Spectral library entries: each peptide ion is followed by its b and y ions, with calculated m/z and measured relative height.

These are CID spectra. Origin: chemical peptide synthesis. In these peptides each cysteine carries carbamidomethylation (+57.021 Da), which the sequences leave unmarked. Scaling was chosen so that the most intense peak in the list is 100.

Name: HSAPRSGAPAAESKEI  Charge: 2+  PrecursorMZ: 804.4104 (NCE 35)
[296.1353, 2](b3) [389.2395, 4](y3) [458.2427, 2](y9++) [476.2715, 14](y4) [502.2570, 2](b11++) [549.2892, 2](b5) [566.7783, 14](b12++) [605.3141, 5](y5)
[610.2944, 25](b13++) [656.8464, 6](y13++) [674.3419, 83](b14++) [676.3512, 6](y6) [692.3650, 10](y14++) [693.3427, 4](b7) [735.8810, 32](y15++) [738.8631, 100](b15++)
[747.3883, 21](y7) [764.3798, 33](b8) [844.4411, 20](y8) [861.4326, 1](b9) [915.4782, 1](y9) [932.4697, 12](b10) [1003.5068, 20](b11) [1059.5317, 2](y11)
[1132.5494, 49](b12) [1219.5814, 7](b13) [1312.6855, 16](y13) [1383.7227, 12](y14) [1470.7546, 4](y15)

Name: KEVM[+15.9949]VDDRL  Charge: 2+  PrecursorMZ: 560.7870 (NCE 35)
[258.1448, 5](b2) [288.2030, 29](y2) [357.2133, 8](b3) [403.2299, 100](y3) [432.2182, 5](y7++) [495.2397, 29](b8++) [496.7395, 6](y8++) [504.2487, 77](b4)
[518.2569, 47](y4) [603.3171, 16](b5) [617.3253, 19](y5) [718.3440, 68](b6) [764.3607, 19](y6) [833.3710, 18](b7) [863.4291, 34](y7) [992.4717, 32](y8)

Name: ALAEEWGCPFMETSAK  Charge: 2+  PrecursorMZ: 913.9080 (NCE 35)
[305.1819, 4](y3) [385.2082, 4](b4) [406.2296, 9](y4) [514.2507, 15](b5) [535.2722, 15](y5) [657.2863, 6](y11++) [666.3127, 13](y6) [700.3301, 34](b6)
[721.8076, 3](y12++) [757.3515, 23](b7) [786.3289, 9](y13++) [813.3811, 7](y7) [821.8474, 26](y14++) [878.3895, 3](y15++) [1070.4645, 41](y9) [1127.4860, 100](y10)
[1161.5034, 6](b10) [1292.5438, 14](b11) [1313.5653, 57](y11) [1421.5864, 11](b12) [1442.6079, 17](y12) [1522.6342, 4](b13) [1571.6505, 3](y13) [1609.6661, 3](b14)
[1680.7032, 4](b15)

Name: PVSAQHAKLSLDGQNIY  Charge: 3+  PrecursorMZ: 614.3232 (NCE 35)
[182.0812, 2](y1) [295.1652, 2](y2) [410.2272, 2](b8++) [466.7693, 2](b9++) [537.2667, 2](y4) [566.8273, 2](b11++) [575.8088, 2](y10++) [594.2882, 4](y5)
[624.3408, 6](b12++) [691.3522, 2](b7) [709.3151, 3](y6) [716.8808, 12](b14++) [743.8860, 2](y13++) [773.9023, 96](b15++) [779.4046, 1](y14++) [822.3992, 8](y7)
[822.9207, 17](y15++) [830.4443, 100](b16++) [872.4548, 2](y16++)

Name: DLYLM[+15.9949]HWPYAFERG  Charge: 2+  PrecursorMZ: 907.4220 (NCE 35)
[392.1816, 8](b3) [508.2514, 8](y4) [579.2885, 8](y5) [581.7751, 8](y9++) [652.3011, 4](b5) [655.2928, 8](y10++) [711.8348, 12](y11++) [742.3519, 8](y6)
[789.3600, 15](b6) [793.3665, 19](y12++) [839.4046, 100](y7) [849.9085, 46](y13++) [869.9059, 8](b13++) [975.4393, 31](b7) [1025.4839, 42](y8) [1162.5428, 31](y9)
[1306.5925, 4](b10) [1309.5782, 8](y10)

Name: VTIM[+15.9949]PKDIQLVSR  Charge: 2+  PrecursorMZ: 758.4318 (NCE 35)
[461.2428, 9](b4) [528.3140, 18](y9++) [601.8317, 18](y10++) [602.3621, 23](y5) [658.3738, 27](y11++) [708.8976, 9](y12++) [715.4461, 32](y6) [801.4175, 9](b7)
[830.4730, 14](y7) [958.5680, 5](y8) [1055.6207, 100](y9)

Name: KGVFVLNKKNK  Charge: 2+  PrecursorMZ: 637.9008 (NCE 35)
[261.1557, 15](y2) [285.1921, 4](b3) [389.2507, 8](y3) [432.2605, 10](b4) [495.8084, 4](y8++) [507.8266, 17](b9++) [517.3456, 6](y4) [531.3289, 15](b5)
[545.3426, 10](y9++) [564.8480, 40](b10++) [573.8533, 100](y10++) [631.3886, 8](y5) [644.4130, 6](b6) [744.4727, 19](y6) [758.4559, 8](b7) [843.5411, 12](y7)
[886.5509, 33](b8) [990.6095, 15](y8) [1014.6459, 31](b9) [1128.6888, 4](b10) [1146.6993, 13](y10)

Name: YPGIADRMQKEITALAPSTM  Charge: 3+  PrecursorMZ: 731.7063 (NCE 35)
[251.1060, 2](y2) [435.1908, 16](y4) [506.2279, 5](y5) [619.3120, 4](y6) [701.8610, 2](b12++) [787.9034, 3](b14++) [788.9129, 2](y14++) [844.4454, 22](b15++)
[846.4264, 2](y15++) [879.9640, 100](b16++) [881.9449, 5](y16++) [928.4904, 1](b17++) [966.9977, 5](y18++) [972.0064, 12](b18++) [1022.5302, 15](b19++) [1032.4932, 2](b9)

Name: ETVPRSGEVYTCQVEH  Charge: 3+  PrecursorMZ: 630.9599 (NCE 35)
[285.1194, 5](y2) [336.6421, 9](y5++) [384.1878, 14](y3) [387.1660, 32](y6++) [468.6976, 91](y7++) [478.2458, 9](b9++) [512.2463, 18](y4) [518.2318, 14](y8++)
[559.7775, 14](b10++) [610.3013, 23](b11++) [611.2639, 9](y10++) [672.2770, 77](y5) [690.3167, 5](b12++) [754.3459, 9](b13++) [773.3246, 100](y6) [781.3568, 100](y13++)
[830.8911, 27](y14++) [856.4159, 9](b8) [868.4014, 18](b15++) [936.3880, 50](y7) [955.4843, 14](b9) [1118.5476, 5](b10)

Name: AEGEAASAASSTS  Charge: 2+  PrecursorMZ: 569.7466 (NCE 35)
[201.0870, 4](b2) [207.0975, 7](y2) [258.1085, 7](b3) [294.1296, 4](y3) [381.1616, 11](y4) [387.1510, 15](b4) [452.1987, 25](y5) [458.1881, 15](b5)
[523.2358, 37](y6) [529.2253, 100](b6) [610.2679, 92](y7) [616.2573, 27](b7) [681.3050, 21](y8) [687.2944, 26](b8) [752.3421, 25](y9) [758.3315, 25](b9)
[845.3635, 12](b10) [881.3847, 3](y10) [932.3956, 16](b11) [938.4061, 4](y11) [1033.4432, 14](b12)